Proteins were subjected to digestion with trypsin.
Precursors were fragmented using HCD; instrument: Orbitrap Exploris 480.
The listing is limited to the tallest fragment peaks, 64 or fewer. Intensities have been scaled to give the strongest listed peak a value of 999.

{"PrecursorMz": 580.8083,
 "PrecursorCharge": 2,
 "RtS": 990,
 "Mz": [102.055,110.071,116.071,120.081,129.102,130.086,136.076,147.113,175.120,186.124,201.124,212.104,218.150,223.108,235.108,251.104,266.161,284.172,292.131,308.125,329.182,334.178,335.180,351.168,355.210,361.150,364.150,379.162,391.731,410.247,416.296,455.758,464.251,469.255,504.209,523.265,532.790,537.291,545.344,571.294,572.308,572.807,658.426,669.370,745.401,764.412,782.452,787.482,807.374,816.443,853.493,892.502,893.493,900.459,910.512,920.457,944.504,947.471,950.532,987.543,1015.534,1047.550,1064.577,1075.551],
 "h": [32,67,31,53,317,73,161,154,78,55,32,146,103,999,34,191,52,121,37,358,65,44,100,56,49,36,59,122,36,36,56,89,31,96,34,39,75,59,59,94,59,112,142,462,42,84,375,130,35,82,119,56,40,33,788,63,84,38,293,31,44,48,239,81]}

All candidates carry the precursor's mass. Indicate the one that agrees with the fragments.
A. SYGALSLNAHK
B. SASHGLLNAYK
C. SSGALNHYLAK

Option A. Counting the matched b and y ions gives 14 for A, 2 for B and 4 for C.

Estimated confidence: 99%
Ion assignments:
  110.071 imm. H
  129.102 y1-H2O
  130.086 y1-NH3
  136.076 imm. Y
  147.113 y1
  201.124 internal-LS
  223.108 a2
  251.104 b2
  266.161 y2-H2O
  284.172 y2
  292.131 internal-YGA
  308.125 b3
  329.182 internal-GALS
  351.168 a4
  355.210 y3
  361.150 b4-H2O
  379.162 b4
  391.731 y7 2+
  455.758 y9 2+
  469.255 y4
  537.291 y10 2+
  669.370 y6
  782.452 y7
  853.493 y8
  892.502 y9-H2O
  893.493 y9-NH3
  910.512 y9